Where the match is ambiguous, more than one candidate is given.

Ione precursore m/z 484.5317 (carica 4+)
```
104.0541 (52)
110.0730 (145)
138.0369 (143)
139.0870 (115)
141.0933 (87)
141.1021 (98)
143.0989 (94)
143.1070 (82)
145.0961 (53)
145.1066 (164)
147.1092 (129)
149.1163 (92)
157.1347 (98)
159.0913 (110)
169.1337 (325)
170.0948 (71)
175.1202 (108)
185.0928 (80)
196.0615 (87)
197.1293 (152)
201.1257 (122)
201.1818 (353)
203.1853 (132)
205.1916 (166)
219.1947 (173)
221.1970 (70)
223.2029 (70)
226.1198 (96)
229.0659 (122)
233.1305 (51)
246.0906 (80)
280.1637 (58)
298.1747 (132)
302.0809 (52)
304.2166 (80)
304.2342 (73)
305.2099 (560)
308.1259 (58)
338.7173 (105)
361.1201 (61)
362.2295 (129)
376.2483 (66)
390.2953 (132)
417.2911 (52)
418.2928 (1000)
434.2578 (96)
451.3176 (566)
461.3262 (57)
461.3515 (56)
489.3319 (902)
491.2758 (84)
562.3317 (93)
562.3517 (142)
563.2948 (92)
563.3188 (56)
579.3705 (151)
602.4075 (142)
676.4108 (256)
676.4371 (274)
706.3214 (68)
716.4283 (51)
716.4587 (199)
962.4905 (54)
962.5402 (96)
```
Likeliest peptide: [+304.2054]-IAINMDPVTPQK[+304.2054], probability 0.99
PTMs: an iTRAQ 8-plex tag on the N-terminus and an iTRAQ 8-plex tag on K12 | Chemical formula: C72[13C]14H147N21[15N]2O24S | Theoretical neutral mass: 1934.1120 Da | Intensity explained: 46% | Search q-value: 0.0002 | Order not shown by the fragments: M5-D6, P7-T9
Peak labels:
451.3176,y1
579.3705,y2
676.4371,y3
338.7173,y3^2+
418.2928,b1
489.3319,b2
602.4075,b3
716.4587,b4
962.5402,b6
562.3517,y2-17
390.2953,a1
280.1637,int(PVT-18)
298.1747,int(PVT)
104.0541,imm. M
305.2099,tag ion

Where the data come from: Species: Arachis hypogaea. Recorded for this sample: run type: fraction series; material: shell; extract: high-pH reversed-phase peptide fraction; itraq channels: mixed treatment conditions. Proteolysis: trypsin. The mass spectrometer used for acquisition was TripleTOF 5600.